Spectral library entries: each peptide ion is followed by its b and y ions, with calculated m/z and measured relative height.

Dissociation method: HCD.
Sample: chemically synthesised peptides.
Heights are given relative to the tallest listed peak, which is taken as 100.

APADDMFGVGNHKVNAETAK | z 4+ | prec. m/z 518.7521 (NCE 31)
147.113:32 [y1]
169.097:16 [b2]
218.150:10 [y2]
240.134:3 [b3]
319.198:9 [y3]
390.207:9 [y11^3+]
423.230:4 [y12^3+]
442.237:12 [y13^3+]
448.240:4 [y4]
470.188:12 [b5]
491.260:9 [y14^3+]
499.275:17 [y9^2+]
519.277:100 [y5]
556.296:10 [y10^2+]
584.807:55 [y11^2+]
601.229:15 [b6]
633.320:13 [y6]
635.304:4 [y18^3+]
662.852:93 [y13^2+]
667.655:12 [y19^3+]
732.389:14 [y7]
736.386:38 [y14^2+]
801.906:4 [y15^2+]
805.319:3 [b8]
859.420:9 [y16^2+]
860.484:11 [y8]
952.452:4 [y18^2+]

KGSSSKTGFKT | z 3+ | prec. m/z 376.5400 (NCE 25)
120.066:100 [y1]
248.160:19 [y2]
277.153:23 [y5^2+]
338.685:6 [b7^2+]
367.196:10 [b8^2+]
447.220:21 [b5]
471.748:9 [y9^2+]
500.259:77 [y10^2+]
504.777:44 [b10^2+]
553.298:46 [y5]
575.315:28 [b6]
880.452:26 [b9]

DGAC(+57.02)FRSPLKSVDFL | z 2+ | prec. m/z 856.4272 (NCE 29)
132.102:9 [y1]
173.056:9 [b2]
244.093:11 [b3]
279.170:21 [y2]
394.197:6 [y3]
404.123:7 [b4]
446.193:3 [b8^2+]
493.266:4 [y4]
566.782:14 [b10^2+]
580.298:4 [y5]
610.298:52 [b11^2+]
659.832:38 [b12^2+]
707.293:18 [b6]
708.393:12 [y6]
717.346:100 [b13^2+]
734.884:7 [y12^2+]
790.880:22 [b14^2+]
794.325:21 [b7]
798.914:34 [y14^2+]
918.529:4 [y8]
1004.462:63 [b9]
1132.557:37 [b10]
1161.663:4 [y10]
1219.589:7 [b11]
1318.657:6 [b12]

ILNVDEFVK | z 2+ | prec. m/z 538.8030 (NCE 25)
147.113:3 [y1]
227.175:32 [b2]
246.181:1 [y2]
341.218:8 [b3]
368.697:1 [y6^2+]
393.250:1 [y3]
425.719:2 [y7^2+]
440.287:1 [b4]
482.261:5 [y8^2+]
522.292:3 [y4]
555.314:1 [b5]
637.319:13 [y5]
684.356:1 [b6]
736.388:13 [y6]
831.425:1 [b7]
850.430:100 [y7]
930.493:1 [b8]
963.515:21 [y8]

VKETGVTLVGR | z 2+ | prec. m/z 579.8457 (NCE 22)
175.119:2 [y1]
228.171:52 [b2]
232.140:9 [y2]
331.209:5 [y3]
357.213:23 [b3]
444.293:5 [y4]
458.261:8 [b4]
466.264:1 [y9^2+]
515.282:5 [b5]
530.311:51 [y10^2+]
545.341:22 [y5]
614.351:13 [b6]
644.409:7 [y6]
701.430:24 [y7]
802.478:41 [y8]
828.483:3 [b8]
927.551:5 [b9]
931.521:100 [y9]
984.572:1 [b10]

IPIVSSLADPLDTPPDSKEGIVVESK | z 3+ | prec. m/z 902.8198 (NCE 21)
147.113:16 [y1]
211.144:64 [b2]
234.145:27 [y2]
324.228:43 [b3]
423.297:60 [b4]
462.256:17 [y4]
510.329:18 [b5]
538.303:25 [y10^2+]
692.870:64 [y13^2+]
710.445:16 [b7]
743.393:78 [y14^2+]
896.509:72 [b9]
905.975:100 [y17^2+]
963.489:49 [y18^2+]
999.007:72 [y19^2+]
1142.581:70 [y22^2+]
1192.116:29 [y23^2+]
1384.732:20 [y13]

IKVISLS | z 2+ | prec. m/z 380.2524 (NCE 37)
106.050:100 [y1]
219.134:9 [y2]
242.186:31 [b2]
271.189:2 [b5^2+]
306.166:1 [y3]
341.255:33 [b3]
419.250:1 [y4]
454.339:4 [b4]
541.371:9 [b5]
646.413:1 [y6]
654.455:1 [b6]